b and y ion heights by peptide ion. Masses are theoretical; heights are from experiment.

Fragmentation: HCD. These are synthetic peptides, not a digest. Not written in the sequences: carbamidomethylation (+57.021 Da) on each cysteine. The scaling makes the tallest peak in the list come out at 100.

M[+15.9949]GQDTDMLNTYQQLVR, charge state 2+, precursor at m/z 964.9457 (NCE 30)
1596.7687 | 24.0% "y13"
1481.7417 | 25.0% "y12"
1380.6940 | 35.0% "y11"
1265.6671 | 33.0% "y10"
1134.6266 | 58.0% "y9"
1021.5425 | 100.0% "y8"
907.4996 | 43.0% "y7"
806.4519 | 35.0% "y6"
664.2243 | 6.0% "b6"
643.3886 | 19.0% "y5"
549.1973 | 5.0% "b5"
515.3300 | 23.0% "y4"
448.1497 | 18.0% "b4"
387.2714 | 14.0% "y3"
333.1227 | 29.0% "b3"
274.1874 | 20.0% "y2"
175.1190 | 33.0% "y1"

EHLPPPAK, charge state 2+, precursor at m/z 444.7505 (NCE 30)
759.4512 | 1.0% "y7"
622.3923 | 24.0% "y6"
574.2984 | 5.0% "b5"
509.3082 | 100.0% "y5"
477.2456 | 4.0% "b4"
412.2554 | 100.0% "y4"
380.1928 | 36.0% "b3"
315.2027 | 14.0% "y3"
287.6528 | 1.0% "b5^2"
267.1088 | 63.0% "b2"
255.1577 | 1.0% "y5^2"
218.1499 | 7.0% "y2"
206.6314 | 24.0% "y4^2"
147.1128 | 20.0% "y1"

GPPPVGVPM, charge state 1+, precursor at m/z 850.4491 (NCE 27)
793.4277 | 4.0% "y8"
701.3981 | 1.0% "b8"
696.3749 | 20.0% "y7"
604.3453 | 100.0% "b7"
505.2769 | 17.0% "b6"
448.2554 | 15.0% "b5"
349.1870 | 2.0% "b4"
252.1343 | 6.0% "b3"
247.1111 | 3.0% "y2"
155.0815 | 6.0% "b2"

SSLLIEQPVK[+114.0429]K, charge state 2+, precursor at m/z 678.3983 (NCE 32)
1181.7252 | 2.0% "y9"
1068.6411 | 23.0% "y8"
955.5571 | 64.0% "y7"
842.4730 | 65.0% "y6"
713.4304 | 12.0% "y5"
643.3661 | 3.0% "b6"
585.3719 | 100.0% "y4"
534.8242 | 3.0% "y8^2"
514.3235 | 8.0% "b5"
488.3191 | 5.0% "y3"
478.2822 | 3.0% "y7^2"
401.2395 | 46.0% "b4"
389.2507 | 35.0% "y2"
288.1554 | 60.0% "b3"
175.0713 | 7.0% "b2"
147.1128 | 8.0% "y1"

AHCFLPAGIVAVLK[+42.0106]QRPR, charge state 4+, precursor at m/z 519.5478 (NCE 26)
967.4818 | 13.0% "b9"
854.3978 | 29.0% "b8"
797.3763 | 5.0% "b7"
723.9488 | 60.0% "y13^2"
675.4224 | 38.0% "y12^2"
639.9039 | 58.0% "y11^2"
629.2864 | 32.0% "b5"
611.3931 | 15.0% "y10^2"
554.8511 | 100.0% "y9^2"
516.2024 | 20.0% "b4"
505.3169 | 84.0% "y8^2"
484.2446 | 5.0% "b9^2"
482.9683 | 42.0% "y13^3"
469.7983 | 22.0% "y7^2"
427.7025 | 10.0% "b8^2"
420.2641 | 5.0% "y6^2"
370.2365 | 7.0% "y9^3"
369.1339 | 2.0% "b3"
363.7221 | 2.0% "y5^2"
363.6732 | 9.0% "b6^2"
315.1469 | 2.0% "b5^2"
272.1717 | 1.0% "y2"
209.1033 | 1.0% "b2"

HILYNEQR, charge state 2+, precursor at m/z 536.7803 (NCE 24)
935.4945 | 21.0% "y7"
898.4418 | 1.0% "b7"
822.4105 | 100.0% "y6"
770.3832 | 7.0% "b6"
709.3264 | 19.0% "y5"
641.3406 | 1.0% "b5"
546.2631 | 5.0% "y4"
527.2977 | 3.0% "b4"
468.2509 | 2.0% "y7^2"
364.2343 | 9.0% "b3"
303.1775 | 12.0% "y2"
251.1503 | 71.0% "b2"
175.1190 | 2.0% "y1"

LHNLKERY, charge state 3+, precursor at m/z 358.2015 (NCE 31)
822.4468 | 33.0% "y6"
708.4039 | 23.0% "y5"
595.3198 | 26.0% "y4"
480.2565 | 100.0% "y7^2"
478.2773 | 3.0% "b4"
467.2249 | 48.0% "y3"
411.7271 | 18.0% "y6^2"
365.1932 | 32.0% "b3"
354.7056 | 4.0% "y5^2"
338.1823 | 17.0% "y2"
298.1635 | 3.0% "y4^2"
251.1503 | 34.0% "b2"
182.0812 | 22.0% "y1"

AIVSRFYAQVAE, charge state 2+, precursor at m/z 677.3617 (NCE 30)
1206.6630 | 6.0% "b11"
1169.5950 | 11.0% "y10"
1135.6259 | 36.0% "b10"
1070.5265 | 7.0% "y9"
1036.5575 | 100.0% "b9"
908.4988 | 38.0% "b8"
837.4617 | 21.0% "b7"
674.3984 | 8.0% "b6"
568.3166 | 13.0% "b10^2"
527.3300 | 5.0% "b5"
518.7823 | 23.0% "b9^2"
454.7531 | 8.0% "b8^2"
318.1660 | 9.0% "y3"
284.1969 | 5.0% "b3"
219.0975 | 53.0% "y2"
185.1284 | 26.0% "b2"
148.0604 | 38.0% "y1"

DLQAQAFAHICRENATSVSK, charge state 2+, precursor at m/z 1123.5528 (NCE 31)
1818.8916 | 50.0% "y16"
1690.8330 | 66.7% "y15"
1619.7959 | 66.7% "y14"
1472.7274 | 50.0% "y13"
1401.6903 | 50.0% "y12"
1264.6315 | 83.3% "y11"
1151.5474 | 66.7% "y10"
1095.5582 | 83.3% "b10"
1050.5000 | 66.7% "b19^2"
1009.4973 | 50.0% "y18^2"
1006.9840 | 50.0% "b18^2"
913.9338 | 66.7% "b16^2"
863.4099 | 66.7% "b15^2"
827.8914 | 50.0% "b14^2"
627.3097 | 100.0% "b6"
556.2725 | 33.3% "b5"
521.2930 | 50.0% "y5"
428.2140 | 66.7% "b4"
420.2453 | 66.7% "y4"
357.1768 | 100.0% "b3"
234.1448 | 66.7% "y2"
229.1183 | 33.3% "b2"

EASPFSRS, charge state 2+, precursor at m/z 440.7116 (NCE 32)
751.3734 | 6.0% "y7"
680.3362 | 33.0% "y6"
593.3042 | 100.0% "y5"
496.2514 | 77.0% "y4"
349.1830 | 35.0% "y3"
340.6718 | 7.0% "y6^2"
297.1557 | 84.0% "y5^2"
262.1510 | 27.0% "y2"
201.0870 | 13.0% "b2"

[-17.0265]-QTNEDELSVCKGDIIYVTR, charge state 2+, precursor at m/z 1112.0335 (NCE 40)
1767.8945 | 4.0% "y15"
1652.8677 | 5.0% "y14"
1523.8251 | 20.0% "y13"
1410.7410 | 57.0% "y12"
1323.7090 | 29.0% "y11"
1224.6405 | 64.0% "y10"
1064.6099 | 36.0% "y9"
936.5149 | 76.0% "y8"
879.4935 | 17.0% "y7"
764.4665 | 100.0% "y6"
705.8741 | 4.0% "y12^2"
700.2421 | 18.0% "b6"
651.3824 | 28.0% "y5"
612.8239 | 8.0% "y10^2"
571.1995 | 44.0% "b5"
538.2984 | 43.0% "y4"
532.8086 | 6.0% "y9^2"
456.1725 | 63.0% "b4"
375.2350 | 24.0% "y3"
327.1299 | 52.0% "b3"
276.1666 | 28.0% "y2"
213.0870 | 14.0% "b2"
175.1190 | 46.0% "y1"